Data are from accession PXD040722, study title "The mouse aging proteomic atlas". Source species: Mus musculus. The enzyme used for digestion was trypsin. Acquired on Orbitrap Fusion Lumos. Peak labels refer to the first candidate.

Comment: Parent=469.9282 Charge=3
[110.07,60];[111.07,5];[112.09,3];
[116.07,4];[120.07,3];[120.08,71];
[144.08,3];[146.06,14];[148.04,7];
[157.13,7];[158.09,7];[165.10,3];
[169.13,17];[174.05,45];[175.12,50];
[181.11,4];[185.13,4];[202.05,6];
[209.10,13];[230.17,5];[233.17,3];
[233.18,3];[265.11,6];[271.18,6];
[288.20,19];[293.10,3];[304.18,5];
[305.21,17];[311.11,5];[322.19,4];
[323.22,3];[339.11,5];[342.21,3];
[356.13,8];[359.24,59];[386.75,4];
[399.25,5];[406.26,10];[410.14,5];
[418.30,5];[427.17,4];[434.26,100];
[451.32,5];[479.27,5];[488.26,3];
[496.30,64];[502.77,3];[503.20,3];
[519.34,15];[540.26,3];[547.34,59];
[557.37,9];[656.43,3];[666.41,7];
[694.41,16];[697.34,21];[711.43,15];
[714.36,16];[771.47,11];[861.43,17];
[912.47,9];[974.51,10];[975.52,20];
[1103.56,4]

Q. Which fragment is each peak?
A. 175.12 (y1 +R), 288.20 (y2 +L), 359.24 (y3 +A), 496.30 (y4 +H), 714.36 (y5 +W[Dioxidation]), 861.43 (y6 +F), 974.51 (y7 +L), 434.26 (b1 +[TMTpro]-E), 547.34 (b2 +L), 694.41 (b3 +F), 912.47 (b4 +W[Dioxidation]), 158.09 (y1-NH3), 271.18 (y2-NH3), 342.21 (y3-NH3), 479.27 (y4-NH3), 697.34 (y5-NH3), 406.26 (a1), 519.34 (a2), 666.41 (a3), 157.13 (AL-CO internal), 181.11 (HA-CO internal), 185.13 (AL internal), 209.10 (HA internal), 322.19 (HAL internal), 356.13 (W[Dioxidation]H internal), 427.17 (W[Dioxidation]HA internal), 503.20 (FW[Dioxidation]H internal), 540.26 (W[Dioxidation]HAL internal), 110.07 (imm(H)), 112.09 (imm(R-NH3)), 120.08 (imm(F)), 305.21 (intact tag), 111.07 (imm(H) 13C)

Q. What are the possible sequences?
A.
* [TMTpro]-ELFW[Dioxidation]HALR (fairly confident)

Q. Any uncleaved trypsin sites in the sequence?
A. No missed sites.

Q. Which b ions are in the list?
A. b1, b2, b3 and b4.

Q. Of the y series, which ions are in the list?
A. y1, y2, y3, y4, y5, y6 and y7.

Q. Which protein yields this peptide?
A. Deubiquitinating protein VCPIP1 (Vcpip1, Q8CDG3), residues 231 to 238.